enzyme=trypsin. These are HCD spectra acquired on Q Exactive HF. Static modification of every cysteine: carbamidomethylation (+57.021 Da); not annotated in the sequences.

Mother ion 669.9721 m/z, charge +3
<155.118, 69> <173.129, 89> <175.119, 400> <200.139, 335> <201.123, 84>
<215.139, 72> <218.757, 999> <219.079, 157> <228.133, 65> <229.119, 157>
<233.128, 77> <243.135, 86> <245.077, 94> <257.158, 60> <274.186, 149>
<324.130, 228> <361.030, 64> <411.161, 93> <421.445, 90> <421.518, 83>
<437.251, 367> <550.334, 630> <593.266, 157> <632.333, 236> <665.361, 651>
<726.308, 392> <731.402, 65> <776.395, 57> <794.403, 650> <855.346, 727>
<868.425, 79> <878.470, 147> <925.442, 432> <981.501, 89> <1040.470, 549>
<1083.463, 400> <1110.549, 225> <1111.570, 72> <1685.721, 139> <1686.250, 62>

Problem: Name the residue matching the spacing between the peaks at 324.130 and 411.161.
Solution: Gap of 87.031 observed, consistent with residue mass 87.032 for serine (S).

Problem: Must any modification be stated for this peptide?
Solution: No, none.

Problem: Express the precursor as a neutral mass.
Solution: That works out to 2006.894 Da: (m/z − 1.00728) × 3.

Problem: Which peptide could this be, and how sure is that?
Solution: DAHSSLDELDMEDLYVR
Confidence in the match: secure, 99%

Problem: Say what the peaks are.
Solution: y1 +R at 175.119, y2 +V at 274.186, y3 +Y at 437.251, y4 +L at 550.334, y5 +D at 665.361, y6 +E at 794.403, y7 +M at 925.442, y8 +D at 1040.470, b3 +DAH at 324.130, b4 +S at 411.161, b7 +SLD at 726.308, b8 +E at 855.346, b10 +LD at 1083.463, y2-NH3 at 257.158, y6-H2O at 776.395, b6-H2O at 593.266, internal-SL-CO at 173.129, internal-SL at 201.123, internal-EL-CO at 215.139, internal-LD at 229.119, internal-EL at 243.135, internal-DE at 245.077

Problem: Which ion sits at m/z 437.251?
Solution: The identity of the m/z 437.251 peak is y3: the last 3 residues (YVR), charge 1+.

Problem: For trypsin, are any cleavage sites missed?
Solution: No missed cleavages.

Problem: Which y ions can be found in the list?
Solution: y1, y2, y3, y4, y5, y6, y7 and y8.

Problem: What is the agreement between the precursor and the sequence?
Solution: m/z (calc) = 669.9703; error = +2.7 ppm.